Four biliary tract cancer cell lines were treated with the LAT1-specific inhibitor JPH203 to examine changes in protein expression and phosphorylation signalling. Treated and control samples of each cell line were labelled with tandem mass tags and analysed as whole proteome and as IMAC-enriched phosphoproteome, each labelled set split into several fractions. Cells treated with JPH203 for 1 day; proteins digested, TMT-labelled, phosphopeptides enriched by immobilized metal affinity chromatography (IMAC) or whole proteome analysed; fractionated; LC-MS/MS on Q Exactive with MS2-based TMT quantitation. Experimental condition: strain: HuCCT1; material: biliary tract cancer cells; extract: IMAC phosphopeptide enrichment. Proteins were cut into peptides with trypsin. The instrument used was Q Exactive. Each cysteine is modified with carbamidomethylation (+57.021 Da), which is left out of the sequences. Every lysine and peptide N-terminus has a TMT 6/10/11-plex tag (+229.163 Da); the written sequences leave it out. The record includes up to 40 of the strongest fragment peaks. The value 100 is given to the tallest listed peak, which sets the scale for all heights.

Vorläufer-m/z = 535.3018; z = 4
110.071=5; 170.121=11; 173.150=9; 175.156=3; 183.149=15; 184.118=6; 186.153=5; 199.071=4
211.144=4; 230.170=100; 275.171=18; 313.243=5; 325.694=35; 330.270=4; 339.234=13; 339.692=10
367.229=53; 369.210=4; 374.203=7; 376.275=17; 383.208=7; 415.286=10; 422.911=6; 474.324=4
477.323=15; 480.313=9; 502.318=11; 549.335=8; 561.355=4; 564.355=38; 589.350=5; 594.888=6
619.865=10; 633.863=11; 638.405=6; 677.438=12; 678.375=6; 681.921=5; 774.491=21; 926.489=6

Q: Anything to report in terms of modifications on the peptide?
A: Yes, it has phosphorylation on S3.

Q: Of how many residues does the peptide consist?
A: It has 13 residues.

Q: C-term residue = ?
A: Lysine, symbol K.

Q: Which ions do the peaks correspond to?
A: y1 +K (376.275); y2 +T (477.323); y3 +S (564.355); y4 +L (677.438); y5 +P (774.491); y7++ +GK (594.888); y8++ +S (638.405); y9++ +S (681.921); b1 +H (367.229); b1++ (184.118); b2 +L (480.313); b3-H3PO4 (549.335); b3-H3PO4++ (275.171); b4-H3PO4 (678.375); b4-H3PO4++ (339.692); b5-H3PO4++ (383.208); b8-H3PO4++ (633.863); a1 (339.234); internal PL-CO (183.149); internal PL (211.144); internal GK (415.286); internal SGK (502.318); internal SSGK (589.350); imm H (110.071); tag ion (230.170)

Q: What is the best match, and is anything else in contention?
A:
#1 HLS(+79.97)ESSGKPLSTK, probability 99%

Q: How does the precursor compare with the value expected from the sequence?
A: Referenced to the computed m/z of 535.3011, the error is +1.3 ppm.

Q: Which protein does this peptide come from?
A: Mitotic interactor and substrate of PLK1 (MISP, Q8IVT2), residues 469 to 481.

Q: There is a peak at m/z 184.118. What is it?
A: The identity of the m/z 184.118 peak is b1++: the first residue (H), charge 2+.

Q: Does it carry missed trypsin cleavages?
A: None were missed.